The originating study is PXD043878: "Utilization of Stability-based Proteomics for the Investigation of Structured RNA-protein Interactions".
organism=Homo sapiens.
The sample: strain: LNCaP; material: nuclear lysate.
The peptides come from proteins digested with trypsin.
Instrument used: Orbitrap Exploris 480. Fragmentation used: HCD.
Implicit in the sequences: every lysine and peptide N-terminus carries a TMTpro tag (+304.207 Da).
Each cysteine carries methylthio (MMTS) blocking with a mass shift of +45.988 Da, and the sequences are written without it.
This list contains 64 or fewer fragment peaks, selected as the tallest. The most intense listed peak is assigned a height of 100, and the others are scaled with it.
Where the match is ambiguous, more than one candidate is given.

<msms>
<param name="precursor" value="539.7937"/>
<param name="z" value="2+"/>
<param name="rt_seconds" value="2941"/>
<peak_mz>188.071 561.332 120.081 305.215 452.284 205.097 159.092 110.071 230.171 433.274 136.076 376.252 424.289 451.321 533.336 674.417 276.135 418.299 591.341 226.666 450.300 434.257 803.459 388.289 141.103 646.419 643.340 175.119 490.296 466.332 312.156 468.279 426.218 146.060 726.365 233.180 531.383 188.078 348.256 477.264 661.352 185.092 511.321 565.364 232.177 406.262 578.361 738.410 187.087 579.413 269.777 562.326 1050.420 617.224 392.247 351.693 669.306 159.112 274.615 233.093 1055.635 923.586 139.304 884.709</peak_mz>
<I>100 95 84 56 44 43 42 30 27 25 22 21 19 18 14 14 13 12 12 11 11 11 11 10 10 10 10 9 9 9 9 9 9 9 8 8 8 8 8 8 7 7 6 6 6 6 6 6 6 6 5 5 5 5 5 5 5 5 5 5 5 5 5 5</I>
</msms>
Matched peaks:
  205.097 y_1
  276.135 y_2
  376.252 b_1
  433.274 b_2
  561.332 b_3
  674.417 b_4
  803.459 b_5
  187.087 y_1-H2O
  348.256 a_1
  533.336 a_3
  646.419 a_4
  159.092 Imm-W
  305.215 intact tag
Possible identities: {"AGQLEAW": "very strong, 99%"}
Modified residues: only the fixed ones; Molecular formula: C43[13C]7H76N10[15N]2O14; Error: -4.7 ppm; Backbone bonds with an ion: 6 of 6; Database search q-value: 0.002; Protein match: SWI/SNF-related matrix-associated actin-dependent regulator of chromatin subfamily A member 4 (SMARCA4, P51532); Position in protein: 636-642; Specificity: one end was not made by the enzyme; Order not shown by the fragments: none